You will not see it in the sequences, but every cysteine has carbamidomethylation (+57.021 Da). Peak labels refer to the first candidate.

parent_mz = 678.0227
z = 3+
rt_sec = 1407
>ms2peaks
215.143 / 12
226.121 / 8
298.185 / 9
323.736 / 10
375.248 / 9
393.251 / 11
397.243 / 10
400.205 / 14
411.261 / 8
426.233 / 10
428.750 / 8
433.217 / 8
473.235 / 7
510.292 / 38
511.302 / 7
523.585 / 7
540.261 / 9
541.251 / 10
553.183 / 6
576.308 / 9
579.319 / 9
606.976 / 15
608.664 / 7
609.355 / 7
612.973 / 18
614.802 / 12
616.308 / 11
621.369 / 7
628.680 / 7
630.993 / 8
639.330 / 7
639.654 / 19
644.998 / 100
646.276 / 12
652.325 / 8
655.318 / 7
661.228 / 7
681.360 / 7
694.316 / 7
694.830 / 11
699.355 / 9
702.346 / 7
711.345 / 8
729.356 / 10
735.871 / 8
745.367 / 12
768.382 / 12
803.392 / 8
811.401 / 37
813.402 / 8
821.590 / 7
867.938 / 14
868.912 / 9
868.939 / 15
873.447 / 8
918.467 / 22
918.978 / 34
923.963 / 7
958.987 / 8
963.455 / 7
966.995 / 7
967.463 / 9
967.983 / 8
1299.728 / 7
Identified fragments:
  510.292 y4
  609.355 y5
  963.455 y8
  711.345 y12^2
  811.401 y14^2
  867.938 y15^2
  918.467 y16^2
  966.995 y17^2
  644.998 y17^3
  411.261 b4
  473.235 y8-H2O^2
  702.346 y12-H2O^2
  393.251 b4-H2O
Rank 1: VPTISINKTDGCHVYLSK (strong, 90%)
PTMs: only the fixed ones
Calculated monoisotopic mass: 2031.0459 Da
Error: +0.2 ppm
Share of listed intensity explained: 35%
Bond coverage: 8 of 17
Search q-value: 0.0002
Neutral mass: 2031.046 Da

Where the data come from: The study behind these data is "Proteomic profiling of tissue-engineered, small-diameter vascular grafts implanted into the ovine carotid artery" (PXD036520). This one is from Ovis aries. Proteomic profiling of biodegradable small-diameter tissue-engineered vascular grafts explanted from the sheep carotid artery after long-term implantation, to find molecular signatures of graft remodelling or failure. Grafts are compared with intact contralateral carotid arteries from the same animals. Proteins were digested with trypsin. Note that the instrument was timsTOF Pro.